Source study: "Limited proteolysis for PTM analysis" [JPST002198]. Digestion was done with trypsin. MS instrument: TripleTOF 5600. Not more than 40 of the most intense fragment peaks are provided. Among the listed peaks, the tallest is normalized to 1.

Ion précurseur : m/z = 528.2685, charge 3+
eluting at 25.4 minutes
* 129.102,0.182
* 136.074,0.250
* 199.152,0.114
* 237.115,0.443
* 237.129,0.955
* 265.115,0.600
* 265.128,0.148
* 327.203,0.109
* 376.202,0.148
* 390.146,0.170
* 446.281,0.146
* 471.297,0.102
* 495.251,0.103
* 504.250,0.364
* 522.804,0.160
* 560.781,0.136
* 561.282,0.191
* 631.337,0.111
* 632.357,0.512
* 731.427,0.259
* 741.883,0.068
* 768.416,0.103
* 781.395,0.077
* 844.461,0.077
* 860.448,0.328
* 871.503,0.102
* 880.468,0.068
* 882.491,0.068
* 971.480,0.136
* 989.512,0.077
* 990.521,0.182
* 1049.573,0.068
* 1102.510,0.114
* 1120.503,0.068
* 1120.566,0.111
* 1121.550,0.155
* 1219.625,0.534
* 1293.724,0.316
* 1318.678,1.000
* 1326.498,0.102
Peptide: TYVVMEEVKQSNR, 99%
Modifications: none
Elemental formula: C67H111N19O23S
Monoisotopic mass: 1581.7821 Da
Precursor error: +1.0 ppm
Matched intensity: 63%
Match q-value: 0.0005
Source protein: Leucine-responsive regulatory protein (lrp, P0ACJ2)
Taxon: Escherichia coli
Fragment annotation:
* 129.102,0.182 <none>
* 136.074,0.250 <imm. Y>
* 199.152,0.114 <none>
* 237.115,0.443 <none>
* 237.129,0.955 <a2>
* 265.115,0.600 <b2>
* 265.128,0.148 <none>
* 327.203,0.109 <none>
* 376.202,0.148 <y3>
* 390.146,0.170 <none>
* 446.281,0.146 <none>
* 471.297,0.102 <none>
* 495.251,0.103 <y8^2>
* 504.250,0.364 <y4>
* 522.804,0.160 <none>
* 560.781,0.136 <y9^2>
* 561.282,0.191 <none>
* 631.337,0.111 <none>
* 632.357,0.512 <y5>
* 731.427,0.259 <y6>
* 741.883,0.068 <none>
* 768.416,0.103 <none>
* 781.395,0.077 <none>
* 844.461,0.077 <none>
* 860.448,0.328 <y7>
* 871.503,0.102 <none>
* 880.468,0.068 <none>
* 882.491,0.068 <none>
* 971.480,0.136 <y8-18>
* 989.512,0.077 <y8>
* 990.521,0.182 <none>
* 1049.573,0.068 <none>
* 1102.510,0.114 <y9-18>
* 1120.503,0.068 <none>
* 1120.566,0.111 <y9>
* 1121.550,0.155 <none>
* 1219.625,0.534 <y10>
* 1293.724,0.316 <none>
* 1318.678,1.000 <y11>
* 1326.498,0.102 <none>